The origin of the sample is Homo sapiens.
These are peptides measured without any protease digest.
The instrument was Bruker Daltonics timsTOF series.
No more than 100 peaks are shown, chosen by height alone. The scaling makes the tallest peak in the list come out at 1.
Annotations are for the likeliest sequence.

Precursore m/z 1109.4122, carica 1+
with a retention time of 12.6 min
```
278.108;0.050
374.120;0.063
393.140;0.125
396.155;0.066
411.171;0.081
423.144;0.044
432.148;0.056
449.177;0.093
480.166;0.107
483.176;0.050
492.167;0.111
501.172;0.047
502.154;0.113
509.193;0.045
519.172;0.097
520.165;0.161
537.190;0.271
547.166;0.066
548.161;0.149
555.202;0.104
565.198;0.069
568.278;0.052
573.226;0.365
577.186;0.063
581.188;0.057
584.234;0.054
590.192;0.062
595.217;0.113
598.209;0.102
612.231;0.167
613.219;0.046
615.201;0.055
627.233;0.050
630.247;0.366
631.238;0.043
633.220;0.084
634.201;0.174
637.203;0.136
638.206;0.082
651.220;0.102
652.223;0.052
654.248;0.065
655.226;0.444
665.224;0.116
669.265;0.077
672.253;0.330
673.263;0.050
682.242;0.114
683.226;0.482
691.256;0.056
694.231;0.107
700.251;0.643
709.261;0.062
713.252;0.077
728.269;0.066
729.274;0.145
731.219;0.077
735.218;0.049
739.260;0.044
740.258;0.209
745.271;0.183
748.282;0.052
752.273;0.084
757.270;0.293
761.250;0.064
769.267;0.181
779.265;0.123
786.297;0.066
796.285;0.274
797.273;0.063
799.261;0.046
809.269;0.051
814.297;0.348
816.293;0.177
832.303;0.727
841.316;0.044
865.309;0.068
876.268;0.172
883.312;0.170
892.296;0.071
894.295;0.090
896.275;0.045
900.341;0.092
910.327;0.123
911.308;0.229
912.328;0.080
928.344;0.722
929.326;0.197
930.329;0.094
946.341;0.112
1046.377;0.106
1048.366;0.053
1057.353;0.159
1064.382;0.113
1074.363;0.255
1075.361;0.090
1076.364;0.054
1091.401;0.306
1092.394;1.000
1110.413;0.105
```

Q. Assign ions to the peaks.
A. 573.23 y5, 630.25 y6, 745.27 y7, 832.30 y8, 946.34 y9, 278.11 b2, 480.17 b4, 537.19 b5, 700.25 b6, 757.27 b7, 814.30 b8, 928.34 b9, 613.22 y6-17, 929.33 y9-17, 519.17 b5-18, 520.17 b5-17, 682.24 b6-18, 683.23 b6-17, 739.26 b7-18, 796.29 b8-18, 797.27 b8-17, 910.33 b9-18, 911.31 b9-17, 509.19 a5, 672.25 a6, 729.27 a7, 786.30 a8, 900.34 a9, 1091.40 prec-18, 1092.39 prec-17, 393.14 internal DGYG, 423.14 internal SDGY, 673.26 a6 13C, 930.33 y9-17 13C

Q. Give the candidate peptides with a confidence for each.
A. YNSDGYGGNY, probability 99%

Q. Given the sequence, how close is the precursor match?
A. Using the theoretical m/z of 1109.4170, one obtains an error of -4.4 ppm.

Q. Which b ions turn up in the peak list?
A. b2, b4, b5, b6, b7, b8 and b9.